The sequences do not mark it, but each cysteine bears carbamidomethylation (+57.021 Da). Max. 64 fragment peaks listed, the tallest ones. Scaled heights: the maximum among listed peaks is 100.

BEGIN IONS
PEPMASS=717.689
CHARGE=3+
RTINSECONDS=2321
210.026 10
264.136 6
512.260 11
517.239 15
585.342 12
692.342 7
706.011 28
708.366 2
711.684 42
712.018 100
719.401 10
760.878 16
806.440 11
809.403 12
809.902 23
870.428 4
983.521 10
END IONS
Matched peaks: 264.136 [a2], 512.260 [y5], 517.239 [b4-NH3], 692.342 [y13++], 711.684 [p-H2O+++], 712.018 [p-NH3+++], 760.878 [y14++], 809.403 [y15++], 809.902 [y15++ iso1], 870.428 [y8], 983.521 [y9]
Peptide: QYKNPHN[Deamidated]GEVIETKGGNHK
ID confidence: probable, 85%
Could also be: none found
Modified residues: deamidation on N7 | Molecular formula: C92H143N29O31 | Calculated monoisotopic mass: 2150.0505 Da | Share of listed intensity explained: 77% | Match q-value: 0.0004 | Neutral mass: 2150.045 Da | Order taken from the database: Q1-N4, N7-V10, E12-K14, G15-K19

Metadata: Material from Pseudomonas putida KT2440 was analysed. Sample conditions: strain: PaW85 (KT2440 isogenic); material: whole cells; genotype: truA deletion; medium: M9 glucose + casamino acids; time: mid-log phase. For digestion, trypsin was used. Instrument = LTQ Orbitrap XL.